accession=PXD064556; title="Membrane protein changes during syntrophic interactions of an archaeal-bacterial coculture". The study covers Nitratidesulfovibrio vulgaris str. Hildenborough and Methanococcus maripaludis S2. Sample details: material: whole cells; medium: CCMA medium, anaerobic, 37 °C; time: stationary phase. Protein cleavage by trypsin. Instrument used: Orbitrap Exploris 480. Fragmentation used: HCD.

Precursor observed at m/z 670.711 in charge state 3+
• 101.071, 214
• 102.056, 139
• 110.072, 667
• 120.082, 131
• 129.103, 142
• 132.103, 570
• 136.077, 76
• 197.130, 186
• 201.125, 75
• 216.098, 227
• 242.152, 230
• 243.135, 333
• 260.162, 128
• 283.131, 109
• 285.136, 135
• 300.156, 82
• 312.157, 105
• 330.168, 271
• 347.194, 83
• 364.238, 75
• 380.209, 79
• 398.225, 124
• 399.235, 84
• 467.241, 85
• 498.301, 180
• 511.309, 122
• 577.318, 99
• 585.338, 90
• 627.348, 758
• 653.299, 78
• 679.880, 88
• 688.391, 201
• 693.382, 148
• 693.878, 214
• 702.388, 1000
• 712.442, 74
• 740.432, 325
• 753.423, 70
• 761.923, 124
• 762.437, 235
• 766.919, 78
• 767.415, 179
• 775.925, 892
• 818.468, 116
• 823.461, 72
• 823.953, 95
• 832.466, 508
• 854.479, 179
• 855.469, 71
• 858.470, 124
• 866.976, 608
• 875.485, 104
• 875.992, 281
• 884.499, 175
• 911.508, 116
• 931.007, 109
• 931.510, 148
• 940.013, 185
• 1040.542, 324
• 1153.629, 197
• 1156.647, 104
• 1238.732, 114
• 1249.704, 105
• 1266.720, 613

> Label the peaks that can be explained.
{"702.388": "b12²⁺", "775.925": "b13²⁺", "627.348": "b5", "110.072": "immonium H", "1266.720": "b11", "866.976": "b15-H2O²⁺", "132.103": "y1", "832.466": "b14²⁺", "243.135": "y2-NH3", "740.432": "b6", "1040.542": "b9", "875.992": "b15²⁺", "330.168": "y3-NH3", "242.152": "y2-H2O", "216.098": "SQ internal", "693.878": "b12-NH3²⁺", "101.071": "immonium Q", "1153.629": "b10", "940.013": "b16²⁺", "498.301": "b4", "767.415": "b13-NH3²⁺", "854.479": "b7", "693.382": "b12-H2O²⁺", "931.510": "b16-H2O²⁺ 13C", "102.056": "a1", "285.136": "HF internal", "120.082": "immonium F", "260.162": "y2", "511.309": "LLHF internal", "911.508": "b8", "931.007": "b16-H2O²⁺", "1156.647": "y10", "577.318": "b10²⁺", "823.953": "b14-NH3²⁺", "399.235": "b3", "347.194": "y3", "300.156": "GEL internal", "766.919": "b13-H2O²⁺", "201.125": "LS internal", "364.238": "LLH internal", "712.442": "a6", "823.461": "b14-H2O²⁺"}

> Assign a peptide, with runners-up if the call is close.
ERLVEINGELLHFLSQL, 99%